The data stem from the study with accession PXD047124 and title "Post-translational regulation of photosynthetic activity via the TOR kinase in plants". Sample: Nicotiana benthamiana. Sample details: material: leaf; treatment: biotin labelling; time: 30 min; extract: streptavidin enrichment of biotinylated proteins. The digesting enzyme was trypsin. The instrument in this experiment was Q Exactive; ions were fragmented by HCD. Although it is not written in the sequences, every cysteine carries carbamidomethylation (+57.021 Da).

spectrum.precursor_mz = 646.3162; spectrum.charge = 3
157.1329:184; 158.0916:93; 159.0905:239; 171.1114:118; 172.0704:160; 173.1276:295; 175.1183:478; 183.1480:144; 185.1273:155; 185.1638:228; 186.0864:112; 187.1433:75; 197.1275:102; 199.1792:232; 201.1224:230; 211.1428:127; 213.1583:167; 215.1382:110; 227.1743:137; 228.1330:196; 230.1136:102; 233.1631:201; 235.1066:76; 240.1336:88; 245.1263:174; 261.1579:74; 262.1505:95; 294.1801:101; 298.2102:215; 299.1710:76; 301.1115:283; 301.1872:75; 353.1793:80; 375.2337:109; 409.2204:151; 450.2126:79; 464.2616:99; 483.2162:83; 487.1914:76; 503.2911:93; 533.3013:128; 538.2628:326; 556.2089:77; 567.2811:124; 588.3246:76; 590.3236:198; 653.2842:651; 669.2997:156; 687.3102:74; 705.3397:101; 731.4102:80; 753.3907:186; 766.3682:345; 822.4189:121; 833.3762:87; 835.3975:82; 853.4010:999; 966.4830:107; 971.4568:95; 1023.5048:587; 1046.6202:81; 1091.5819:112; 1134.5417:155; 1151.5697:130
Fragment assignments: y1 +R (175.1183) | y2 +S (262.1505) | y3 +F (409.2204) | y4 +E (538.2628) | y5 +D (653.2842) | y6 +I (766.3682) | y7 +S (853.4010) | y8 +L (966.4830) | y9 +G (1023.5048) | y10 +Q (1151.5697) | b2 +NG (172.0704) | b3 +E (301.1115) | b4 +W (487.1914) | b6 +SI (687.3102) | b9 +VQG (971.4568) | y1-NH3 (158.0916) | y2-NH3 (245.1263) | y7-H2O (835.3975) | y10-NH3 (1134.5417) | y10-H2O(2+) (567.2811) | b5-H2O (556.2089) | b6-H2O (669.2997) | GL internal (171.1114) | SI-CO internal (173.1276) | IV-CO internal (185.1638) | QG internal (186.0864) | SI internal (201.1224) | IV internal (213.1583) | VQ internal (228.1330) | FS internal (235.1066) | QGL internal (299.1710) | imm W (159.0905)
Call: NGEWSIVQGLSIDEFSR
Reliability: 99%
Competing matches: none close
Mods: none | Molecular formula: C85H129N23O29 | Error: -3.0 ppm | Bond coverage: 14 of 16 | Neutral mass: 1935.927 Da